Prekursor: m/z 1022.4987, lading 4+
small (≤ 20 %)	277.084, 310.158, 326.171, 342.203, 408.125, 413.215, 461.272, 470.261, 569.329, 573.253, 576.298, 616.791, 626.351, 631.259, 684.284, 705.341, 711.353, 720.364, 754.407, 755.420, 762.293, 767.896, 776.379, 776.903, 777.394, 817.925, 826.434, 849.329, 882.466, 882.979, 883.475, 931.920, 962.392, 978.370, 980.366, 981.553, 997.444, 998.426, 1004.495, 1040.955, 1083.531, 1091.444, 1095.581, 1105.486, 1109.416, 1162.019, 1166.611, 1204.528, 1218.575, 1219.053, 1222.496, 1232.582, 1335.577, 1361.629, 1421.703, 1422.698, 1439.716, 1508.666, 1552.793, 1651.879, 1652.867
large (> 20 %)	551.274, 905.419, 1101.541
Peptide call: IEVQVGQQVNAGDTLVILESMK[Biotin]M[Oxidation]EMPVEAEDGGTVK - good, 85%; or IEVQVGQQVNAGDTLVILESM[Oxidation]K[Biotin]MEMPVEAEDGGTVK - speculative, 5%
These differ only in where the modification sits.
Theoretical neutral mass: 4085.9669 Da | Error: -0.3 ppm | Share of listed intensity explained: 67% | Backbone bonds with an ion: 26 of 35 | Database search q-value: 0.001 | Organism: Myxococcus xanthus | Precursor neutral mass: 4085.966 Da | Order taken from the database: I1-V3, V9-N10, G12-T14, G32-K36
Annotation (first sequence): [(461.272, "y5"), (576.298, "y6"), (705.341, "y7"), (776.379, "y8"), (905.419, "y9"), (1004.495, "y10"), (1101.541, "y11"), (551.274, "y11^2"), (1232.582, "y12"), (616.791, "y12^2"), (1361.629, "y13"), (1508.666, "y14"), (931.920, "y15^2"), (997.444, "y16^2"), (1040.955, "y17^2"), (1105.486, "y18^2"), (1162.019, "y19^2"), (1218.575, "y20^2"), (342.203, "b3"), (470.261, "b4"), (569.329, "b5"), (626.351, "b6"), (754.407, "b7"), (882.466, "b8"), (1095.581, "b10"), (1166.611, "b11"), (1439.716, "b14"), (1552.793, "b15"), (1651.879, "b16"), (1083.531, "y11-H2O"), (1421.703, "b14-H2O"), (1422.698, "b14-NH3"), (277.084, "int(M[Oxidation]E)"), (326.171, "int(PVE)"), (408.125, "int(M[Oxidation]EM)"), (413.215, "int(QVGQ)"), (573.253, "int(SMK[Biotin])"), (631.259, "int(K[Biotin]M[Oxidation]E)"), (762.293, "int(MK[Biotin]M[Oxidation]E)")]

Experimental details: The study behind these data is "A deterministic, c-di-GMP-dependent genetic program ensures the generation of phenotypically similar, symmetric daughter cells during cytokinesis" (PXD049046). In terms of species, the sample is from Myxococcus xanthus. Recorded for this sample: material: cells; treatment: biotin 100 µM and cephalexin 35 µg/ml; time: 4 h; medium: 1% CTT liquid medium; extract: streptavidin enrichment of biotinylated proteins, on-bead tryptic digest. Protease: trypsin. Instrument used: Orbitrap Exploris 480. Fragmentation used: HCD.